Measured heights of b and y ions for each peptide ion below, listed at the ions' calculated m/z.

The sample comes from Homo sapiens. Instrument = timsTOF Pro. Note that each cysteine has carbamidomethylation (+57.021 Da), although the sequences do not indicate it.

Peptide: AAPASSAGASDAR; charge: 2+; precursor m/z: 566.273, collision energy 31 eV
361.183 66 y3
576.274 47 y6
647.311 58 y7
734.343 100 y8
821.375 54 y9
892.412 57 y10
989.465 78 y11

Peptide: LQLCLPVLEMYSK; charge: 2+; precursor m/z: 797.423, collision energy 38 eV
242.150 50 b2
355.234 100 b3
515.265 97 b4
770.375 78 y6
966.496 100 y8
1197.637 67 b10
1239.611 57 y10
1352.695 64 y11

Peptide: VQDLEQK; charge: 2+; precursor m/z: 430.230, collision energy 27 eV
275.171 62 y2
343.161 42 b3
404.214 69 y3
517.298 32 y4
585.288 38 b5
632.325 100 y5
713.346 41 b6
760.384 31 y6

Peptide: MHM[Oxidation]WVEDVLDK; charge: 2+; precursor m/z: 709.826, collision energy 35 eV
269.107 78 b2
375.224 83 y3
416.142 58 b3
474.292 92 y4
589.319 71 y5
701.290 100 b5
718.362 46 y6
817.430 57 y7
830.332 64 b6
945.359 43 b7
1003.509 44 y8
1150.545 47 y9
1157.512 55 b9
1287.604 61 y10

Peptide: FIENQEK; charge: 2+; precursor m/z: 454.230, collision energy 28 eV
261.160 73 b2
390.202 68 b3
518.257 85 y4
647.299 100 y5
760.384 83 y6

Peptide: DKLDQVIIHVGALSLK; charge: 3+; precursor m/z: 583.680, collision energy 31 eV
179.110 3 b3++
244.129 22 b2
260.197 29 y2
347.229 32 y3
357.213 20 b3
412.753 55 y8++
460.313 19 y4
469.295 50 y9++
472.240 26 b4
531.350 32 y5
531.801 40 b9++
575.371 28 y11++
588.372 37 y6
600.299 17 b5
639.401 28 y12++
645.364 22 b12++
687.440 100 y7
696.914 33 y13++
699.367 23 b6
701.906 39 b13++
753.456 57 y14++
812.451 26 b7
824.499 23 y8
925.535 8 b8
937.583 23 y9
1050.667 25 y10
1062.594 24 b9

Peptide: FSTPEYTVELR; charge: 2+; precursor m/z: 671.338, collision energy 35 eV
288.203 52 y2
516.314 48 y4
562.251 37 b5
617.362 36 y5
725.314 26 b6
780.425 57 y6
909.468 23 y7
1006.520 100 y8

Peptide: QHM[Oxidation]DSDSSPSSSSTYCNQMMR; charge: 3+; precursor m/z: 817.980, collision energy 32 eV
501.185 23 b9++
615.219 6 b5
679.301 51 y5
725.773 52 b14++
774.816 64 y13++
817.278 100 b7
839.332 67 y6
904.310 43 b8
1002.395 46 y7
1088.395 82 b10
1103.443 52 y8
1190.475 27 y9

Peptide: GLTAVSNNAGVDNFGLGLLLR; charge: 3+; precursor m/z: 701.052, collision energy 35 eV
272.160 100 b3
343.198 32 b4
401.287 32 y3
442.266 61 b5
514.371 30 y4
571.393 30 y5
684.477 61 y6
741.498 39 y7
757.384 31 b8
888.567 34 y8
984.511 37 b11
1099.538 31 b12
1117.636 44 y10
1273.726 63 y12
1344.763 24 y13

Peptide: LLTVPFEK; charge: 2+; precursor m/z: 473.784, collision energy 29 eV
276.155 41 y2
423.224 37 y3
520.277 100 y4
619.345 38 y5
671.413 33 b6
720.393 79 y6
833.477 37 y7

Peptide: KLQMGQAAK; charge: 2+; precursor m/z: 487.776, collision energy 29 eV
370.245 41 b3
474.267 91 y5
558.307 37 b5
605.308 48 y6
686.365 32 b6
733.366 61 y7
757.403 38 b7
846.450 100 y8

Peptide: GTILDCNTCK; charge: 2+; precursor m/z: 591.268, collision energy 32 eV
307.143 36 y2
385.245 50 b4
408.191 10 y3
682.265 85 y5
797.292 100 y6
875.393 38 b8
910.376 54 y7
1023.460 14 y8

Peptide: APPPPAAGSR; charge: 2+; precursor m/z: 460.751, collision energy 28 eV
266.150 55 b3
390.210 35 y4
461.247 73 y5
558.299 68 y6
655.352 80 y7
746.383 70 b9
752.405 100 y8

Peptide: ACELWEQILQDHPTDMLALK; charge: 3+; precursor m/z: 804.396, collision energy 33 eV
361.118 100 b3
474.202 17 b4
575.359 50 y5
660.281 43 b5
691.361 52 y12++
789.324 46 b6
811.932 29 y14++
876.453 75 y15++
888.486 29 y8
917.382 40 b7
969.493 82 y16++
1026.035 61 y17++
1090.556 58 y18++